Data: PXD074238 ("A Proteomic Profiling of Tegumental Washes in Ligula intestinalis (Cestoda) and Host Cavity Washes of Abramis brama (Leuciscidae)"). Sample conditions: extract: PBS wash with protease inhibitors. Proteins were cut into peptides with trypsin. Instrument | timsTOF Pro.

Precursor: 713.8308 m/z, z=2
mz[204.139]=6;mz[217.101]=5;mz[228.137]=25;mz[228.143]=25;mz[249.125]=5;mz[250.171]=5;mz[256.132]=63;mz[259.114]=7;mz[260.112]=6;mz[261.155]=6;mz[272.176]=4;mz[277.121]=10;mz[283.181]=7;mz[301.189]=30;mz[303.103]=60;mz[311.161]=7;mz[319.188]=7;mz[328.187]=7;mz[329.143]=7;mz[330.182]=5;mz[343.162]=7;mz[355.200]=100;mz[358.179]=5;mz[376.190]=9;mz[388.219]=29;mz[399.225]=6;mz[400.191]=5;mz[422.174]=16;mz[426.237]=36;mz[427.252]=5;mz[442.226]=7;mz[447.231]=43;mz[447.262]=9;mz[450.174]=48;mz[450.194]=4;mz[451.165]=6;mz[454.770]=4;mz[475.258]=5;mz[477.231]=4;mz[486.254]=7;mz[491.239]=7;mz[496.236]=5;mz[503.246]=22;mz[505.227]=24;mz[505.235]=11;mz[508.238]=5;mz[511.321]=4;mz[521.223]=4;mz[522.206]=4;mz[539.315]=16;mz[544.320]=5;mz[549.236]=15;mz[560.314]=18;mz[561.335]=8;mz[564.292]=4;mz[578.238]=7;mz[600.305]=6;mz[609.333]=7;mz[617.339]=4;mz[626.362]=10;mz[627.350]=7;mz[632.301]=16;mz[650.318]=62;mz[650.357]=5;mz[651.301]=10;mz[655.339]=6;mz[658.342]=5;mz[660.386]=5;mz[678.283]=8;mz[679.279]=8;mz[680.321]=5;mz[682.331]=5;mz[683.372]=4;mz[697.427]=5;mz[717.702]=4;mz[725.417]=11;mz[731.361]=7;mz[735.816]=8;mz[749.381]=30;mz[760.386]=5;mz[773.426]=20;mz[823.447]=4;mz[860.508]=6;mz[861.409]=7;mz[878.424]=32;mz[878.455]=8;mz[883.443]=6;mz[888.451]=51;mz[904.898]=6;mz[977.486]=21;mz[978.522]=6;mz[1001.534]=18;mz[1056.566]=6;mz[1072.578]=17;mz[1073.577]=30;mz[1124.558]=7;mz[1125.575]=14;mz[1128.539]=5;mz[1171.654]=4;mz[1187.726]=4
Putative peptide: (+42.01)-MEFVEVFDSPGK
Confidence: confident, 99%
Explained intensity: 34%
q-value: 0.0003
Identified fragments: 301.189 -> y3 | 303.103 -> b2 | 328.187 -> int. VEV | 388.219 -> y4 | 422.174 -> a3 | 450.174 -> b3 | 475.258 -> int. FVEV | 503.246 -> y5 | 505.227 -> int. EFVE | 549.236 -> b4 | 632.301 -> y6-H2O | 650.318 -> y6 | 678.283 -> b5 | 731.361 -> y7-H2O | 749.381 -> y7 | 861.409 -> y8-NH3 | 878.424 -> y8 | 977.486 -> y9 | 1124.558 -> y10